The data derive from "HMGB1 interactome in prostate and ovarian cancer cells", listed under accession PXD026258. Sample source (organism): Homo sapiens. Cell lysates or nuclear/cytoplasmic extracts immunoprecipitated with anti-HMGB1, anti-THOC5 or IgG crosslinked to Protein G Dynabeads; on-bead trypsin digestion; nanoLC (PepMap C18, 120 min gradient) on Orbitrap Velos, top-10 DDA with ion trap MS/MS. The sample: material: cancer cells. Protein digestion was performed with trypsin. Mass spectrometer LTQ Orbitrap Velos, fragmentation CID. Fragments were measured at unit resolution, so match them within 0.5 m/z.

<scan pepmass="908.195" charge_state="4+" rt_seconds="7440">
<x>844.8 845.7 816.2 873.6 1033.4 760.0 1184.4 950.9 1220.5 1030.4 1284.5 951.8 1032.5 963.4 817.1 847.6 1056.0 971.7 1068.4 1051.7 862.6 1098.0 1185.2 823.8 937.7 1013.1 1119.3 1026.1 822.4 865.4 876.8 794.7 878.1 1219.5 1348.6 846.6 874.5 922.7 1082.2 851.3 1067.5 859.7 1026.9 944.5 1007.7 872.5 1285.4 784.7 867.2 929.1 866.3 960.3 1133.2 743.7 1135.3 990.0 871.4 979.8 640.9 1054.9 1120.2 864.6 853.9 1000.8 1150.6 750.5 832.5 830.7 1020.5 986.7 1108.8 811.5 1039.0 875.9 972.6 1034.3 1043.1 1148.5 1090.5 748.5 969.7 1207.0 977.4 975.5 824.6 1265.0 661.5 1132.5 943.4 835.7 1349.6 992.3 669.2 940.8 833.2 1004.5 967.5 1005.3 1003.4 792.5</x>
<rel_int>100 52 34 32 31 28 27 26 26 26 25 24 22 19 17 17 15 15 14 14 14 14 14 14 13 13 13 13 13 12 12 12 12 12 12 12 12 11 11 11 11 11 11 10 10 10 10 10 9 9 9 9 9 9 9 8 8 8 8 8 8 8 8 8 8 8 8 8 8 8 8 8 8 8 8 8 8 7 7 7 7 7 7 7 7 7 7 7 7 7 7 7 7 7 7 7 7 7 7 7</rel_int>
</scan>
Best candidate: FQSSAVMALQEACEAYLVGLFEDTN[+0.9840]LCAIHAKR - 75%
Precursor neutral mass: 3628.751 Da
Fragment ions: y15++ at 844.8, y14++ at 816.2, y21++ at 1184.4, y18++ at 1032.5, b18++ at 971.7, b8 at 822.4, b16++ at 865.4, b13-H2O or y24++ at 1348.6, y20++ at 1132.5